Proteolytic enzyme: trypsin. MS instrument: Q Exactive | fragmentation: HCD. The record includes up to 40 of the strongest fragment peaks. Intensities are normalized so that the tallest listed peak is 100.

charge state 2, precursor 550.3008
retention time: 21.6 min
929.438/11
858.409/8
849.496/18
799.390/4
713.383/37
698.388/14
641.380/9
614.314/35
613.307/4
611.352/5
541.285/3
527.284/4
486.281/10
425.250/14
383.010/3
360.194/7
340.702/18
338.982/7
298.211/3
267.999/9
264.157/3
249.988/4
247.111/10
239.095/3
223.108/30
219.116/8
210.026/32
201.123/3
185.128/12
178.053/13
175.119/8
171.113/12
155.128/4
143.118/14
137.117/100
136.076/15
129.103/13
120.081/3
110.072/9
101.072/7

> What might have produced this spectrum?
{"SYK[Label:13C(6)15N(2)]VSTSGPR[Label:13C(6)15N(4)]": "very strong, 99%"}

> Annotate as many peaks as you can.
| m/z | ion |
|---|---|
| 185.128 | y1 +R[Label:13C(6)15N(4)] |
| 527.284 | y5 |
| 614.314 | y6 +S |
| 713.383 | y7 +V |
| 849.496 | y8 +K[Label:13C(6)15N(2)] |
| 425.250 | y8^2+ |
| 486.281 | b4 |
| 223.108 | a2 |
| 136.076 | Imm-Y |